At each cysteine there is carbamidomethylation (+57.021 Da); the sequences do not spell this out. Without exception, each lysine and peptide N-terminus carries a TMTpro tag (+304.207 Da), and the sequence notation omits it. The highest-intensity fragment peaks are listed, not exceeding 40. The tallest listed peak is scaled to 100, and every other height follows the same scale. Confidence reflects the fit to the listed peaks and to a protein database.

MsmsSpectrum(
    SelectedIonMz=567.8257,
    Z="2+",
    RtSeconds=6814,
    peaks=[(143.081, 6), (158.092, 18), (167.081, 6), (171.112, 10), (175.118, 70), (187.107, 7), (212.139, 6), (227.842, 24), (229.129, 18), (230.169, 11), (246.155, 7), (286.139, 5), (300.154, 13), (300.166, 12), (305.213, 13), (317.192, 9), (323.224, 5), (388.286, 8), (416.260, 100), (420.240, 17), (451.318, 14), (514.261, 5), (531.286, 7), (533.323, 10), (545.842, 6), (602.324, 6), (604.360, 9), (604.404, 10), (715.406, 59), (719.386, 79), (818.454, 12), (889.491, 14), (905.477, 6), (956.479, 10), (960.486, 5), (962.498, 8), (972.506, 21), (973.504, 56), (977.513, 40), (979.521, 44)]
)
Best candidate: DLADVAAR
Match confidence: high, 99%
Mods: only the fixed ones | Calculated mass: 1133.6365 Da | Cleavages seen: 7 of 7 | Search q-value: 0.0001 | Protein: Methylthioribose-1-phosphate isomerase (MRI1, Q9BV20) | Order not shown by the fragments: none
Fragment matches: internal AA at 143.081; y1-NH3 at 158.092; internal VA at 171.112; y1 at 175.118; y2-NH3 at 229.129; y2 at 246.155; internal ADV at 286.139; internal LAD at 300.154; y3-NH3 at 300.166; cleaved tag at 305.213; y3 at 317.192; y4 at 416.260; b1 at 420.240; y5-NH3 at 514.261; y5 at 531.286; b2 at 533.323; y6 at 602.324; b3 at 604.360; y7 at 715.406; b4 at 719.386; b5 at 818.454; b6 at 889.491

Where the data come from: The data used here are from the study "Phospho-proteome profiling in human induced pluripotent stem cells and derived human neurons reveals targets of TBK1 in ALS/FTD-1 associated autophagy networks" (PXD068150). This one is from Homo sapiens. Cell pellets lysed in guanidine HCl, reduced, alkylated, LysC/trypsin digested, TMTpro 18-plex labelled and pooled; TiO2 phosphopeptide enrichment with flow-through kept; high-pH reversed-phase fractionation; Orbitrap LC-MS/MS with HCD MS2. Conditions of this sample: method: TMTpro 18-plex, Orbitrap HCD MS2. Cleaved with trypsin. Spectra were acquired by HCD fragmentation.